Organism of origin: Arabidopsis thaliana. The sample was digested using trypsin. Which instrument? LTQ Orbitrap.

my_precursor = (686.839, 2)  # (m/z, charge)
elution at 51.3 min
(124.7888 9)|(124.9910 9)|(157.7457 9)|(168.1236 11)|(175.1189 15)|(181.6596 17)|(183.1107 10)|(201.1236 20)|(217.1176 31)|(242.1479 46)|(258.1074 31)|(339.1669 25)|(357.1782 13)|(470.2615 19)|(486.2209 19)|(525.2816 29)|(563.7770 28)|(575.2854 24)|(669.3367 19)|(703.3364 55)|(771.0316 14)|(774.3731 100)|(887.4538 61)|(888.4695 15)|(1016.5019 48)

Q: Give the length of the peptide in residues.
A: Residue count: 12.

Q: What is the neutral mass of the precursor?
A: First m/z − 1.00728, then × 2: 1371.663 Da.

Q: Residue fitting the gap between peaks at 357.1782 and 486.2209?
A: The residue matching the gap of 129.0427 is glutamate (E), residue mass 129.0426.

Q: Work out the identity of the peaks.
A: 175.1189 = y1 +R, 575.2854 = y5, 703.3364 = y6 +Q, 774.3731 = y7 +A, 887.4538 = y8 +L, 1016.5019 = y9 +E, 357.1782 = b3 +EVQ, 486.2209 = b4 +E, 563.7770 = y10-H2O++, 339.1669 = b3-H2O, 201.1236 = a2, 258.1074 = internal QE, 470.2615 = internal VQEL

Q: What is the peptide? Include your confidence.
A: EVQELAQEAAER (prob. 0.99)